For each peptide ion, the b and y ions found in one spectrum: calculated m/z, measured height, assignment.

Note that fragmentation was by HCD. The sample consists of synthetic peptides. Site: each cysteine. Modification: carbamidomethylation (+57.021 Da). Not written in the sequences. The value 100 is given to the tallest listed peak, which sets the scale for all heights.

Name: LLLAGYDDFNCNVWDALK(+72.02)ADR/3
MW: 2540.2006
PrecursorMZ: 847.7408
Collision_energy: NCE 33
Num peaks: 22
175.119 30 y(1)
181.095 4 y(3)++
227.175 37 b(2)
290.146 7 y(2)
337.695 2 y(5)++
340.259 12 b(3)
361.183 18 y(3)
411.297 3 b(4)
468.318 2 b(5)
561.299 25 y(4)
631.381 3 b(6)
674.383 19 y(5)
745.420 45 y(6)
746.408 9 b(7)
840.894 1 y(13)++
860.447 57 y(7)
861.435 21 b(8)
1008.504 4 b(9)
1046.526 100 y(8)
1122.547 3 b(10)
1145.595 12 y(9)
1259.638 9 y(10)

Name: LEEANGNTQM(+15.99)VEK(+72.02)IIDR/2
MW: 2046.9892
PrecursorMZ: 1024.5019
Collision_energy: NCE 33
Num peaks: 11
175.119 100 y(1)
243.134 69 b(2)
290.146 35 y(2)
372.177 23 b(3)
403.230 61 y(3)
516.314 41 y(4)
716.430 48 y(5)
845.473 59 y(6)
944.541 28 y(7)
1091.577 40 y(8)
1491.747 12 y(12)

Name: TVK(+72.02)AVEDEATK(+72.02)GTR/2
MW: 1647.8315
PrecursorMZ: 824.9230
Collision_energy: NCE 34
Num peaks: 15
175.119 69 y(1)
201.123 18 b(2)
333.188 13 y(3)
401.239 42 b(3)
472.277 17 b(4)
533.304 6 y(4)
634.352 14 y(5)
705.389 19 y(6)
815.415 9 b(7)
834.432 34 y(7)
949.458 44 y(8)
1078.501 85 y(9)
1177.570 90 y(10)
1248.607 100 y(11)
1448.723 31 y(12)

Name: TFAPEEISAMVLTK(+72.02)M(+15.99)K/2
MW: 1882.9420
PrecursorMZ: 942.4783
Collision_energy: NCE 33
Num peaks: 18
147.113 12 y(1)
249.123 100 b(2)
294.148 28 y(2)
320.160 19 b(3)
494.264 31 y(3)
595.312 51 y(4)
675.298 6 b(6)
708.396 40 y(5)
782.902 11 y(13)++
807.464 30 y(6)
818.420 4 y(14)++
938.505 28 y(7)
1009.542 29 y(8)
1096.574 72 y(9)
1209.658 29 y(10)
1338.701 17 y(11)
1467.743 9 y(12)
1564.796 19 y(13)

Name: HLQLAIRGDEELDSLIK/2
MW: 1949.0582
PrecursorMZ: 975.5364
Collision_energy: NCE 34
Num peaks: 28
147.113 37 y(1)
251.150 61 b(2)
260.197 28 y(2)
373.281 9 y(3)
379.209 7 b(3)
460.313 29 y(4)
492.293 6 b(4)
563.330 9 b(5)
575.340 8 y(5)
631.828 19 b(11)++
676.414 6 b(6)
688.370 16 b(12)++
745.884 53 b(13)++
789.400 100 b(14)++
845.942 23 b(15)++
902.484 11 b(16)++
907.007 6 y(16)++
946.509 6 y(8)
1004.564 15 b(9)
1118.558 7 y(10)
1133.606 12 b(10)
1262.649 16 b(11)
1458.780 11 y(13)
1490.760 33 b(13)
1571.864 7 y(14)
1577.792 16 b(14)
1690.876 20 b(15)
1699.922 10 y(15)

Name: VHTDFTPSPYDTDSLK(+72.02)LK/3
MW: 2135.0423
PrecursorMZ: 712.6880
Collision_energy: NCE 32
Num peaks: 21
147.113 46 y(1)
237.135 31 b(2)
260.197 16 y(2)
338.182 14 b(3)
399.693 9 b(7)++
443.209 96 b(8)++
460.313 25 y(3)
491.735 5 b(9)++
573.397 5 y(4)
577.801 6 y(9)++
626.327 49 y(10)++
660.429 9 y(5)
669.843 5 y(11)++
701.325 100 b(6)
775.456 26 y(6)
876.504 12 y(7)
885.410 39 b(8)
991.531 77 y(8)
1145.526 10 b(10)
1154.594 33 y(9)
1251.647 27 y(10)